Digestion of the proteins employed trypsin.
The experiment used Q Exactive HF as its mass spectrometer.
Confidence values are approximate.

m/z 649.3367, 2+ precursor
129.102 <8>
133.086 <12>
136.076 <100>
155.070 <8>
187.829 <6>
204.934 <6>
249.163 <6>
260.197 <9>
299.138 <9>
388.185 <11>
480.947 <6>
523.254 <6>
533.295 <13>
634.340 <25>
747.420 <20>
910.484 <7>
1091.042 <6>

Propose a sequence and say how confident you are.
1. (-17.03)-QIYYITGESIK (confidence 99%)

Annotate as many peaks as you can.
{"y1-H2O": 129.102, "immonium Y": 136.076, "y2": 260.197, "b3": 388.185, "y5": 533.295, "y6": 634.340, "y7": 747.420, "y8": 910.484}

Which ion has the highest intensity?
Peak at m/z 136.076, assigned immonium Y: the immonium ion of tyrosine.

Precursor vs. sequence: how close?
The calculated m/z equals 649.3374; accordingly, the error equals -1.0 ppm.

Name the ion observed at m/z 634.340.
The m/z 634.340 peak is y6, meaning the last 6 residues (TGESIK), charge 1+.

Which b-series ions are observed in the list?
b3.